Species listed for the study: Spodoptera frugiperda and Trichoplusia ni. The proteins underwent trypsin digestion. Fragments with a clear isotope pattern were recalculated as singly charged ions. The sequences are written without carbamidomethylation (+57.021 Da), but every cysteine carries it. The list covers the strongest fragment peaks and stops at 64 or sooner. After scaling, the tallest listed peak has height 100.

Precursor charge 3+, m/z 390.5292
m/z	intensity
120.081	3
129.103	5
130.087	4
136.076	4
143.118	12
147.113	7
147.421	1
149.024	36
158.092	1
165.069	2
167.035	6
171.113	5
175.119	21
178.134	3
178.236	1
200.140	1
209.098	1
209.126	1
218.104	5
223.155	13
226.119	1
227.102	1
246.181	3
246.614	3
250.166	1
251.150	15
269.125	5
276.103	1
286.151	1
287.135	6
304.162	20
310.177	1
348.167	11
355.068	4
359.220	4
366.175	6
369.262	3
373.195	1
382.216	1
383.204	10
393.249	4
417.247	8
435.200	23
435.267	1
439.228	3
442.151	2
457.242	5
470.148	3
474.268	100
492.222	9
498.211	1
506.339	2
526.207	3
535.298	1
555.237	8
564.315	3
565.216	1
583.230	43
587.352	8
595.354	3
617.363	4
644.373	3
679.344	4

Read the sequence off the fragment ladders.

Precursor m/z 390.5292, charge 3+, neutral mass 1168.566 Da.

y ladder from the C-terminus, baseline water + proton = 19.018:
y1 175.119: +156.101 = R
y2 304.162: +129.043 = E
y3 417.247: +113.085 = L/I
y4 474.268: +57.021 = G
y5 587.352: +113.084 = L/I
y6 644.373: +57.021 = G
Taking the last y ion from MH+ leaves 525.20 = an unresolved gap

The b ladder begins at 1.007 (a proton) and is read from the N-terminus:
b2 251.150: +250.143 = perhaps H + L/I (order unknown)
b3 366.175: +115.025 = D
b4 526.207: +160.032 = C(+57.02)
b5 583.230: +57.023 = G

That gives <gap 250.143>DCGLGLER; these steps do not settle the rest. L stands for leucine or isoleucine, which have the same mass.

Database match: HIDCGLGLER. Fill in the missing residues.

HI weighs 250.143, for the gap of 250.143.
The whole peptide comes to 1168.566 Da, against 1168.566 measured.

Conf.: 99%
Interpreted peaks: y4 474.268, b5 583.230, y1 175.119, y2 304.162, b2 251.150, a2 223.155, internal GL-28 143.118, b3-18 348.167, y3 417.247, a5 555.237, y5 587.352, y2-17 287.135, b3 366.175, internal GL 171.113, y4-17 457.242, y6 644.373, b4 526.207, a4 498.211, y1-17 158.092, y2-18 286.151, b5-18 565.216, y3^2 209.126